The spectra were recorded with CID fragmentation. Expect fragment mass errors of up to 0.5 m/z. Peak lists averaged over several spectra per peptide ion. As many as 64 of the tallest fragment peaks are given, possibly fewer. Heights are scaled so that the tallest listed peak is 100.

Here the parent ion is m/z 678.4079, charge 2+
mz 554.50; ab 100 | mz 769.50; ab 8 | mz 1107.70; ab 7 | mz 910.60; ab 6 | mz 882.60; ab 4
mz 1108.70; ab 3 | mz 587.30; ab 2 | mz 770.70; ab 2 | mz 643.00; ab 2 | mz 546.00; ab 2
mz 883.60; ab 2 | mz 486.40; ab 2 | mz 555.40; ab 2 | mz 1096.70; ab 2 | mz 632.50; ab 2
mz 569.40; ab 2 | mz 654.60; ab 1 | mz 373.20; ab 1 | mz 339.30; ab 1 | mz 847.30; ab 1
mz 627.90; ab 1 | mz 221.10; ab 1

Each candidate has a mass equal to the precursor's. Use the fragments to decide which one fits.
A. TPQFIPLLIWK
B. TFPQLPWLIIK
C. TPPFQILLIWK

(B)
Ion types: b and y; matched: 5 for A, 9 for B and 2 for C.

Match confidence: very strong
Peak annotations:
- 373.20: y3 +IIK
- 486.40: y4 +L
- 769.50: y6 +PW
- 882.60: y7 +L
- 1107.70: y9 +PQ
- 554.50: y9++
- 587.30: b5
- 1096.70: b9
- 569.40: b5-H2O
- 221.10: a2
- 883.60: y7 13C
- 1108.70: y9 13C